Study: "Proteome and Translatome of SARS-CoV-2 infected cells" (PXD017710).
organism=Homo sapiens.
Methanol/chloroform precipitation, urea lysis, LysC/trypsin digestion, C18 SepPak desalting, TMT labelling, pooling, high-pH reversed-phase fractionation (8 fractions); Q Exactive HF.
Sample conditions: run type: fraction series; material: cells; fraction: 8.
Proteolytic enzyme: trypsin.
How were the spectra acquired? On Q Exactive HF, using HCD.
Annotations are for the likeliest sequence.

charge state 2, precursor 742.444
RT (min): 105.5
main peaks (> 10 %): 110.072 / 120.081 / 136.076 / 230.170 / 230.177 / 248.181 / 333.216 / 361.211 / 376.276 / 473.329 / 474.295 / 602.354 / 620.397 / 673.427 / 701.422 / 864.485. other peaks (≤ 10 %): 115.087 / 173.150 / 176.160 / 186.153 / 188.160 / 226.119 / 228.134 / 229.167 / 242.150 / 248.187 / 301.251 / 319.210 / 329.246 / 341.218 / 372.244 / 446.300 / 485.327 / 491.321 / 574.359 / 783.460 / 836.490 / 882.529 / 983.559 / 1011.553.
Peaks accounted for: 120.081 -> Imm-F, 136.076 -> Imm-Y, 228.134 -> int. QV, 230.170 -> intact tag, 242.150 -> int. IQ, 333.216 -> a1, 341.218 -> int. IQV, 361.211 -> b1, 376.276 -> y1, 446.300 -> a2, 473.329 -> y2, 474.295 -> b2, 574.359 -> a3, 602.354 -> b3, 620.397 -> y3, 673.427 -> a4, 701.422 -> b4, 783.460 -> y4, 836.490 -> a5, 864.485 -> b5, 882.529 -> y5, 983.559 -> a6, 1011.553 -> b6
Top candidate: [TMT6plex]-MIQVYFPK[TMT6plex]
Certainty: 0.99
Mods: a TMT 6/10/11-plex tag on the N-terminus and a TMT 6/10/11-plex tag on K8; Elemental formula: C66[13C]8H116N12[15N]2O15S; Monoisotopic mass: 1482.8674 Da; Bonds covered: 7 of 7; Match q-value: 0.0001